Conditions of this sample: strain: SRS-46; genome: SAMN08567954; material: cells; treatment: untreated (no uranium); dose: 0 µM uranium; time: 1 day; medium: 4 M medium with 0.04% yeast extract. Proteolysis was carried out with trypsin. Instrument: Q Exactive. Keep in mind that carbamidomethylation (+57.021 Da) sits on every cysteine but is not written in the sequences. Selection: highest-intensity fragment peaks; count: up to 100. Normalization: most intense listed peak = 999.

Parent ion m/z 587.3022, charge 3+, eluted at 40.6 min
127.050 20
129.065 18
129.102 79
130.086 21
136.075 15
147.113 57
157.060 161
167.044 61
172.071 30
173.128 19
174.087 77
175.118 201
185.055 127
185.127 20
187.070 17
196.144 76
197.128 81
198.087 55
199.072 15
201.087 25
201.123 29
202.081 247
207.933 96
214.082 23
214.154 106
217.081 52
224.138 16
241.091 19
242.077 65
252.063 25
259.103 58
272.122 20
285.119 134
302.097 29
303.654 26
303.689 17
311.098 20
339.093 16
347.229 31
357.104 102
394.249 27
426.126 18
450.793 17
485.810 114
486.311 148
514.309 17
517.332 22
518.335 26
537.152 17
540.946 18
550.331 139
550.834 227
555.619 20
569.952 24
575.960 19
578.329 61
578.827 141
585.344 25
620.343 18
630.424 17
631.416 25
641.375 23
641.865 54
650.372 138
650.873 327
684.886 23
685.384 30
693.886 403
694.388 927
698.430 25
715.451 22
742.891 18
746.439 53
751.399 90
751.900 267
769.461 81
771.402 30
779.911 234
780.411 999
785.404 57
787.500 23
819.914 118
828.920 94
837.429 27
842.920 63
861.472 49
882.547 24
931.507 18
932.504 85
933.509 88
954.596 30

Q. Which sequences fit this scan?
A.
  SNGDSEAEALALASLRR (confidence 99%)

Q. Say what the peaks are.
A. 175.118 y1 +R | 715.451 y6 | 485.810 y9^2 +ALA | 550.331 y10^2 +E | 650.372 y12^2 +EA | 693.886 y13^2 +S | 751.399 y14^2 +D | 779.911 y15^2 +G | 202.081 b2 +SN | 259.103 b3 +G | 514.309 y4-NH3 | 585.344 y5-NH3 | 698.430 y6-NH3 | 769.461 y7-NH3 | 882.547 y8-NH3 | 684.886 y13-H2O^2 | 742.891 y14-NH3^2 | 771.402 y15-NH3^2 | 185.055 b2-NH3 | 241.091 b3-H2O | 242.077 b3-NH3 | 357.104 b4-NH3 | 174.087 a2 | 272.122 AEA internal | 685.384 y13-H2O^2 iso1

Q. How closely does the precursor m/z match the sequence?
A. With a calculated m/z of 587.3026, the error comes to -0.7 ppm.

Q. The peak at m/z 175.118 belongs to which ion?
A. m/z 175.118, ion y1, the last residue (R), charge 1+.

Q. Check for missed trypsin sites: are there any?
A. Uncut after R16; total 1.

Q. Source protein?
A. Energy transducer TonB (VL15_27070, A0A0J5WMN1, Burkholderia cepacia), residues 125 to 141; the same sequence is also encoded elsewhere (other genes: 6).